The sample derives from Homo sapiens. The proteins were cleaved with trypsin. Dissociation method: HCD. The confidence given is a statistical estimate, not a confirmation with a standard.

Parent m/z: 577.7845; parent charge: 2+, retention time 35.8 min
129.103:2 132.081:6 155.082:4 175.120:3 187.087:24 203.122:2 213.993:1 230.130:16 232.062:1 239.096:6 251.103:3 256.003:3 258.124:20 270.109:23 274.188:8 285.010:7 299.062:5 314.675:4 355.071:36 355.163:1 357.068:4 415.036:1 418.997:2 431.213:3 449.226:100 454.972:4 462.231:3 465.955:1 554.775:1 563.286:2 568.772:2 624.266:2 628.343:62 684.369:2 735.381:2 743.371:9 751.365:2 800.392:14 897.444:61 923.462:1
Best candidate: AWPGDPQEVR, confident, 99%
PTMs: none; Chemical formula: C51H75N15O16; Precursor mass error: +2.4 ppm; Intensity explained: 73%; Backbone bonds with an ion: 6 of 9; Source protein: Putative uncharacterized protein encoded by LINC02913 (LINC02913, Q8NAJ2); Location: 109-118; Protein's organism: Homo sapiens; Order not shown by the fragments: A1-W2, P6-E8
Marked peaks: y1 (175.120), y2 (274.188), y5 (628.343), y5++ (314.675), y6 (743.371), y7 (800.392), y8 (897.444), y8++ (449.226), b2 (258.124), a2 (230.130), internal-PG (155.082), internal-PGD (270.109), internal-PQE (355.163), internal-PGDPQE (624.266)